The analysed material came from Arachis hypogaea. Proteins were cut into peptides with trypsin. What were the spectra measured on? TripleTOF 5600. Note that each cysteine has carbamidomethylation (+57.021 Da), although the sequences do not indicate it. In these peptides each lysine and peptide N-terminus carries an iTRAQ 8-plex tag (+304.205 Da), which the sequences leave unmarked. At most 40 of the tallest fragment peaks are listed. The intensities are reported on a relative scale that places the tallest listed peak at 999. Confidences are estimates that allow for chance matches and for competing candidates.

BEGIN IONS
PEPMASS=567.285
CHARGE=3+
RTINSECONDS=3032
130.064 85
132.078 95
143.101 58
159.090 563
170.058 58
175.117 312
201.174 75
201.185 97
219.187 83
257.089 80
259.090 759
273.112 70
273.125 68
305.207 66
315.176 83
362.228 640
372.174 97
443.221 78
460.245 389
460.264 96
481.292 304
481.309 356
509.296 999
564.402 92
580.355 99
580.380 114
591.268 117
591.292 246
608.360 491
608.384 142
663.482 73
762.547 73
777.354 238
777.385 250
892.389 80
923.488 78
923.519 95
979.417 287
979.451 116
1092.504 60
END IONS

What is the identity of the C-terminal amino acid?
R = arginine.

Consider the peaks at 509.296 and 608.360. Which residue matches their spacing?
The spacing of 99.064 matches valine (V), whose residue mass is 99.068.

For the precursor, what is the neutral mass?
First m/z − 1.00728, then × 3: 1698.833 Da.

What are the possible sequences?
  GFVISDWMGIDR | near certain, 99%

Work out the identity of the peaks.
{"509.296": "b2", "362.228": "b1", "159.090": "W immonium", "608.360": "b3", "460.245": "y4", "481.309": "a2", "175.117": "y1", "979.417": "y8", "591.292": "y5", "777.354": "y6", "580.380": "a3", "923.519": "b6", "892.389": "y7", "443.221": "y4-NH3", "273.112": "y2-NH3", "305.207": "cleaved tag", "1092.504": "y9"}

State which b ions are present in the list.
b1, b2, b3 and b6.

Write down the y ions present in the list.
y1, y4, y5, y6, y7, y8 and y9.

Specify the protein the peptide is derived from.
beta-glucosidase (Ahy_B07g088346, A0A444YE88), residues 306 to 317; the same sequence is also encoded elsewhere (other genes: 1).

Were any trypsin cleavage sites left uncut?
None present.